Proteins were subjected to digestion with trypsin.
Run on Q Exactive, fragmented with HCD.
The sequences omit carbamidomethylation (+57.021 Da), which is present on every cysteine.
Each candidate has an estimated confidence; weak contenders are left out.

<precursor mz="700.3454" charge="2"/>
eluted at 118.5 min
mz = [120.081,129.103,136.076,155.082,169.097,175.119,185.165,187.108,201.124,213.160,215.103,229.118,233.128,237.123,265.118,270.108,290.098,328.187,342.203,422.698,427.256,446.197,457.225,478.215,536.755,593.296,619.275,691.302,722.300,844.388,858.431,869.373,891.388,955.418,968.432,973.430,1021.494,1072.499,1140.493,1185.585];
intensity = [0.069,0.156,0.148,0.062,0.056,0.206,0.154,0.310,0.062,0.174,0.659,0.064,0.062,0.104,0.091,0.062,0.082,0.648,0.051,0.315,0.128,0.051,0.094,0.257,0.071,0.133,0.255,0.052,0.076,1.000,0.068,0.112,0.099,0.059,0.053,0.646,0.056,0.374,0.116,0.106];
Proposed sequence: DVLVEPQCHFR
How sure: 99%
Alternatives: none found
Theoretical neutral mass: 1398.6714 Da; Mass error: +3.4 ppm; Bonds covered: 6 of 10; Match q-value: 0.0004; Observed mass: 1398.676 Da; Residues the ladder does not order: D1-V2, P6-Q7, C8-F10
Fragment ions: 175.119 [y1], 619.275 [y4], 844.388 [y6], 422.698 [y6^2], 973.430 [y7], 1072.499 [y8], 536.755 [y8^2], 1185.585 [y9], 593.296 [y9^2], 215.103 [b2], 328.187 [b3], 427.256 [b4], 955.418 [y7-H2O], 478.215 [y7-H2O^2], 187.108 [a2], 185.165 [int. VL-CO], 201.124 [int. VE-CO], 213.160 [int. VL], 229.118 [int. VE], 342.203 [int. LVE], 120.081 [imm F]